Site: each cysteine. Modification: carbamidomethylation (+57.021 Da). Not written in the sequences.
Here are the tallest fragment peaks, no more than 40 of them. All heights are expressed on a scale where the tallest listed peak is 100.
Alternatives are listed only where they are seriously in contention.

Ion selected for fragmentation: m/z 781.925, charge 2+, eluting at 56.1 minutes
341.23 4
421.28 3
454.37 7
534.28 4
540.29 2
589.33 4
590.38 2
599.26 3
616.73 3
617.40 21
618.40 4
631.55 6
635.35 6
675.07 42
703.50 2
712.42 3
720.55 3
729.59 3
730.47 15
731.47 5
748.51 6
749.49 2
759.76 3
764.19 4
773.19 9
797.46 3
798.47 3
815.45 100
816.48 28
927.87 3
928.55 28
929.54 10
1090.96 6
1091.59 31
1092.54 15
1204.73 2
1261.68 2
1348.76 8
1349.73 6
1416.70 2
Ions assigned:
ion	m/z
y5	589.33
y7 +PE	815.45
y8 +I	928.55
y9 +Y	1091.59
y10 +L	1204.73
y11 +G	1261.68
y11++	631.55
y12 +S	1348.76
y12++	675.07
b6	635.35
b7 +I	748.51
b13	1416.70
y7-H2O	797.46
b4-H2O	341.23
b5-H2O	454.37
b6-H2O	617.40
b7-H2O	730.47
prec-H2O++	773.19
y5 isotope	590.38
b6-H2O isotope	618.40
b7 isotope	749.49
y7 isotope	816.48
y8 isotope	929.54
y9 isotope	1092.54
y12 isotope	1349.73
Potential peptides:
1. TISGLYIPENAKEK, firm
Elemental formula: C70H115N17O23 | Backbone bonds with an ion: 8 of 13 | Source protein: Co-chaperonin GroES (groES, O51683) | Position in protein: 22-35 | Order not fixed by the main ion series: T1-I2, P8-E9, N10-E13

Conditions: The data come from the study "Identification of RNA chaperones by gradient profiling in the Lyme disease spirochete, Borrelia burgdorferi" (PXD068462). Species: Borreliella burgdorferi. Recorded for this sample: run type: fraction series; strain: B31-5A4; material: cell lysate; medium: BSK-II medium; extract: glycerol gradient 10-40% fraction; fraction: fraction 2. Proteins were subjected to digestion with trypsin. MS2 spectra: CID, acquired on LTQ Orbitrap Velos. Low-resolution MS/MS; allow 0.5 m/z on fragment masses.